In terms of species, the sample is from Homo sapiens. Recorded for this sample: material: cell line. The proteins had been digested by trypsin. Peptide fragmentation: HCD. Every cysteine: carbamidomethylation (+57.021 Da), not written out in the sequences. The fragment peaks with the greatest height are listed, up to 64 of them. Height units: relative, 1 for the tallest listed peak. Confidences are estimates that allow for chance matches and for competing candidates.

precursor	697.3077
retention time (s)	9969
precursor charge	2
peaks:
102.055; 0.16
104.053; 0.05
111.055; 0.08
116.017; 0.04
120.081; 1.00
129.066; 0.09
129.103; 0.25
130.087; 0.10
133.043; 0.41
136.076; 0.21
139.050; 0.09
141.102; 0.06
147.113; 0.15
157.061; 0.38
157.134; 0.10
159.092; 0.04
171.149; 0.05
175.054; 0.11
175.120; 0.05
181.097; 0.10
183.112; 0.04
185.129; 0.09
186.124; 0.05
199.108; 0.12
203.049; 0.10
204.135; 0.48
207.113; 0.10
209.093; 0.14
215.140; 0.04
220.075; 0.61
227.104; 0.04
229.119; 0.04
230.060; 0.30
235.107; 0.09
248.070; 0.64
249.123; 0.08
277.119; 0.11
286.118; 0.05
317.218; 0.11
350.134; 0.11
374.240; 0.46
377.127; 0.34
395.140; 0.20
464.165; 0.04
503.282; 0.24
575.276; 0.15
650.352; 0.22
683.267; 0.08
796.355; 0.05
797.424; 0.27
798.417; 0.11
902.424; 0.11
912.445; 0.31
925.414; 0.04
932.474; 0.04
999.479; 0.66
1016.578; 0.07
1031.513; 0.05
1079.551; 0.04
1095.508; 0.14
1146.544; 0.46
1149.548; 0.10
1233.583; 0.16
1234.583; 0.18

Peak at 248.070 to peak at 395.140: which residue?
A residue mass of 147.068, that of phenylalanine (F), matches the observed gap of 147.070.

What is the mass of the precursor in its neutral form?
1392.601 Da, which is the difference m/z − 1.00728 multiplied by 2.

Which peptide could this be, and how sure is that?
CSFSDFFEGIGK
Certainty: secure, 99%

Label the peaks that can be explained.
120.081 imm F
999.479 y9
248.070 b2
220.075 a2
204.135 y2
1146.544 y10
374.240 y4
133.043 a1
377.127 b3-H2O
912.445 y8
230.060 b2-H2O
797.424 y7
129.103 y1-H2O
503.282 y5
650.352 y6
395.140 b3
1234.583 y11 isotope
102.055 imm E
1233.583 y11
147.113 y1
350.134 int FSD
317.218 y3
277.119 int FE
130.087 y1-NH3
207.113 int SF-CO
235.107 int SF
249.123 int FE-CO
186.124 y2-H2O
464.165 b4-H2O

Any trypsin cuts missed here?
No missed cleavages.